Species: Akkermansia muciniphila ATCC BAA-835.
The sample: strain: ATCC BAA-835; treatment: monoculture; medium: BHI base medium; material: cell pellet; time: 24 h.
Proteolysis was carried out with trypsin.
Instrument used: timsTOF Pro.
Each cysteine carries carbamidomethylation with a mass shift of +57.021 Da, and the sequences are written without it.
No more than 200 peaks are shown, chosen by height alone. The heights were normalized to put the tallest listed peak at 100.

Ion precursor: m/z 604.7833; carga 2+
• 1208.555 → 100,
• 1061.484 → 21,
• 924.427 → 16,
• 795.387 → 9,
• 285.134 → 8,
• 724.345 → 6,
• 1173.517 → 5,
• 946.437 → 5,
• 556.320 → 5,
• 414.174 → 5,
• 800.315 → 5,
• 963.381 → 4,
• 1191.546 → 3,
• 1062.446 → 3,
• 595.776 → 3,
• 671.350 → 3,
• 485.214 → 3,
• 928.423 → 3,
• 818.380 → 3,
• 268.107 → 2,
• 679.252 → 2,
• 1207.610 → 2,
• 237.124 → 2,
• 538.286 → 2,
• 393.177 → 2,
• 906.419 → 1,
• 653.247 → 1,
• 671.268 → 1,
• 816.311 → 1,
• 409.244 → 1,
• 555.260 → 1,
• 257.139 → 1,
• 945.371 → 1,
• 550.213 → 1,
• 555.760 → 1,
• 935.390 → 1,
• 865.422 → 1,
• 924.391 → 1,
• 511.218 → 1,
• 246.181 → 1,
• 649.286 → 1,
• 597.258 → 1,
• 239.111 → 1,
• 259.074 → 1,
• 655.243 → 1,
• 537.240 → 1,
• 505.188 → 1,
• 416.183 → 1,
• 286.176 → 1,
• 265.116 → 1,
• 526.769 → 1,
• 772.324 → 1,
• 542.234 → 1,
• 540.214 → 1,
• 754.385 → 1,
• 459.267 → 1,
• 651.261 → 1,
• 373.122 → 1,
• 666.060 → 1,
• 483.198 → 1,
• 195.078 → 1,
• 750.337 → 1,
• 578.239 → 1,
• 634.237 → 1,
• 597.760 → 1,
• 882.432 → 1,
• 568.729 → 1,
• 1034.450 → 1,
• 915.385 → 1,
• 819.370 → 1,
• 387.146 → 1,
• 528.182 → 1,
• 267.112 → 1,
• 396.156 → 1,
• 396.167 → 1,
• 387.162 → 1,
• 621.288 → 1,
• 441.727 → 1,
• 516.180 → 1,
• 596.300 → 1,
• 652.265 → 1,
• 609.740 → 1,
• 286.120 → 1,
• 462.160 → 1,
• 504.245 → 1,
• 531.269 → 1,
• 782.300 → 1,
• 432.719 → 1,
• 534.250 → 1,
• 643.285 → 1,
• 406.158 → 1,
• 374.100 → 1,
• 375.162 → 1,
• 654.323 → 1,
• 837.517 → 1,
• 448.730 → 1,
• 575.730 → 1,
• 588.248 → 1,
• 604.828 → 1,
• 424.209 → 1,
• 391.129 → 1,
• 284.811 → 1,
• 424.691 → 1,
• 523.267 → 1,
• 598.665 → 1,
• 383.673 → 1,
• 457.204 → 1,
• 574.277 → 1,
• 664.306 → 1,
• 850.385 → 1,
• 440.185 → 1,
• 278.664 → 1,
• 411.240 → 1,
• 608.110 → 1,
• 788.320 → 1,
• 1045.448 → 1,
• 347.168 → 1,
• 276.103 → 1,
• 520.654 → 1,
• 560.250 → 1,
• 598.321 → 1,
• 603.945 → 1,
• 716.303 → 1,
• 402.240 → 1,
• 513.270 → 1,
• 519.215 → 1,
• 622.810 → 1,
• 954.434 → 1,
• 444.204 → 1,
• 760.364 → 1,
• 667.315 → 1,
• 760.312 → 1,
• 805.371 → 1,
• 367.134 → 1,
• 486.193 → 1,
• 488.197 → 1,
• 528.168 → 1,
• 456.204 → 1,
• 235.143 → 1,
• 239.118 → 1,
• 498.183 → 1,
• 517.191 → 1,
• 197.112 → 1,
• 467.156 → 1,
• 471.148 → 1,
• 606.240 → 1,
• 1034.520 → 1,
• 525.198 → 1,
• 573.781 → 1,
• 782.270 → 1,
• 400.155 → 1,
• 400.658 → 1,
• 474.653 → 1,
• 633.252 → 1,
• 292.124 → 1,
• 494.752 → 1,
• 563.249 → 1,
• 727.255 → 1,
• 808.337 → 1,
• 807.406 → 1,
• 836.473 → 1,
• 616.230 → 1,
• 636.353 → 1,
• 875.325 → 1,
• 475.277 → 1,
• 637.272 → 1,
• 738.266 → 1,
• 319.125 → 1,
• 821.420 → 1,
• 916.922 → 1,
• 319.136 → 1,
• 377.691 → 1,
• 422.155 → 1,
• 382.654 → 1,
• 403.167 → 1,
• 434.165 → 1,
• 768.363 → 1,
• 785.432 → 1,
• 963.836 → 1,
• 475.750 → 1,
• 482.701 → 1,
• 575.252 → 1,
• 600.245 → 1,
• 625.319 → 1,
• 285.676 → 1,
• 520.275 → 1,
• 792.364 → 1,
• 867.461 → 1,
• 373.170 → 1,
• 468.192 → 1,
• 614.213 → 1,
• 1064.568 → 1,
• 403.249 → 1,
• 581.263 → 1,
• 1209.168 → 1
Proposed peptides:
- FHEAGEEYVK: 99%
PTMs: none
Molecular formula: C55H77N13O18
Theoretical neutral mass: 1207.5510 Da
Explained intensity: 69%
Bond coverage: 9 of 9
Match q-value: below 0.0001
Protein match: DUF883 domain-containing protein (Amuc_0162, B2ULW2)
Position in protein: 75-84
Taxon: Akkermansia muciniphila
Precursor neutral mass: 1207.552 Da
Order not fixed by the main ion series: none
Peak annotations:
- y2, 246.181
- y3, 409.244
- y4, 538.286
- y6, 724.345
- y7, 795.387
- y8, 924.427
- y9, 1061.484
- b2, 285.134
- b3, 414.174
- b4, 485.214
- b5, 542.234
- b6, 671.268
- b7, 800.315
- b7^2, 400.658
- b8, 963.381
- b9, 1062.446
- y4-18, 520.275
- y8-18, 906.419
- b3-18, 396.167
- b7-18, 782.300
- b8-18, 945.371
- a2, 257.139
- a6, 643.285
- a7, 772.324
- a8, 935.390
- a9, 1034.450
- parent-18^2, 595.776
- parent, 1208.555
- int EEY, 422.155